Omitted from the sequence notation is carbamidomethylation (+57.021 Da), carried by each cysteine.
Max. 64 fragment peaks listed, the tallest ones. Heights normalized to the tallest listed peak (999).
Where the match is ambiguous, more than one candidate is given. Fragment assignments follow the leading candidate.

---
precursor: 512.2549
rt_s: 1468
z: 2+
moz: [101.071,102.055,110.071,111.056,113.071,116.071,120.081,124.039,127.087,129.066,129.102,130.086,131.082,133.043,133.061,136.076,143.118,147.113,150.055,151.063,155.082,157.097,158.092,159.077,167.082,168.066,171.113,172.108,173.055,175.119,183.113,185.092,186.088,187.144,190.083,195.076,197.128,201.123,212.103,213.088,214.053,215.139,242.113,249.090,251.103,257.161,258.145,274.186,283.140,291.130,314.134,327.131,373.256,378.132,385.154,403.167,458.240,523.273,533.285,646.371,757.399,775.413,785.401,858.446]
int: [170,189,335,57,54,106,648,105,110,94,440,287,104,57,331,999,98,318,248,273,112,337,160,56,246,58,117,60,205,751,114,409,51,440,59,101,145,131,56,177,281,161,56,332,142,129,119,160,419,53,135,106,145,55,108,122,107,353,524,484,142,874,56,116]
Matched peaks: 175.119 -> y1+ +R, 274.186 -> y2+ +V, 373.256 -> y3+ +V, 533.285 -> y4+ +C, 646.371 -> y5+ +L, 775.413 -> y6+ +E, 249.090 -> b2+ +TM(+15.99), 378.132 -> b3+ +E, 158.092 -> y1-NH3+, 257.161 -> y2-NH3+, 757.399 -> y6-H2O+, 858.446 -> y7-CH4SO+, 185.092 -> b2-CH4SO+, 314.134 -> b3-CH4SO+, 385.154 -> int ELC-H2O, 403.167 -> int ELC, 102.055 -> imm. E, 133.043 -> imm. C(cam)
Best candidate: TM(+15.99)ELCVVR
Estimated confidence: 0.90
Modifications: oxidation on M2; Elemental formula: C41H74N12O14S2; Precursor mass error: +6.2 ppm; Share of listed intensity explained: 35%; Backbone bonds with an ion: 6 of 7; Order taken from the database: T1-M2

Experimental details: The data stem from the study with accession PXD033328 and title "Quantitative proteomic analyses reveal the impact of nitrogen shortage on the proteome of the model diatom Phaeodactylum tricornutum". Derived from Phaeodactylum tricornutum. Recorded for this sample: strain: Pt1 CCMP2561; material: cells; time: 7 days. Cleavage enzyme: trypsin. Instrument: Q Exactive HF (fragmentation by HCD).